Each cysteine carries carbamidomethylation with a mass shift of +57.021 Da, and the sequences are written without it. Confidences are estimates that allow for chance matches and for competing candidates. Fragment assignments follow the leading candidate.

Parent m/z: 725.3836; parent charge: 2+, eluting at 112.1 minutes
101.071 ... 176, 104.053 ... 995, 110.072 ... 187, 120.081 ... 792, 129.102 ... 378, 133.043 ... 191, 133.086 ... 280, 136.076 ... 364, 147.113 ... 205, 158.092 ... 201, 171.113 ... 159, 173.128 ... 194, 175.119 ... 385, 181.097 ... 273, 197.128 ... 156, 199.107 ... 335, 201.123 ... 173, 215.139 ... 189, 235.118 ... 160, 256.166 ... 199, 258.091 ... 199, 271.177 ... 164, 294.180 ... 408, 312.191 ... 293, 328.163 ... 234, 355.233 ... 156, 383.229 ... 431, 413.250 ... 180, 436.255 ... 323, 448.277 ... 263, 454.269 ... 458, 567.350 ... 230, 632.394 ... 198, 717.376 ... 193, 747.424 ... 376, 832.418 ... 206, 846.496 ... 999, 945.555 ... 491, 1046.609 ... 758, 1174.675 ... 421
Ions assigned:
y1 147.113
y4 448.277
y6 632.394
y7 747.424
y8 846.496
y9 945.555
y10 1046.609
y12 1174.675
y1-H2O 129.102
b3-H2O 258.091
imm. M 104.053
Call: GSMGATVVDALSTLK 99%
Modifications: none | Backbone bonds with an ion: 8 of 14 | Protein match: alpha-1,2-Mannosidase (NEMVEDRAFT_v1g112545, A7SBV5) | Location: 40-54 | Observed mass: 1448.753 Da | Order taken from the database: G1-M3, G4-A5, A10-L11, S12-L14

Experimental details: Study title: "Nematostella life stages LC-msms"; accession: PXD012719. Sample origin: Nematostella vectensis. Digestion enzyme: trypsin. For these measurements the instrument was Q Exactive and fragmentation was done by HCD.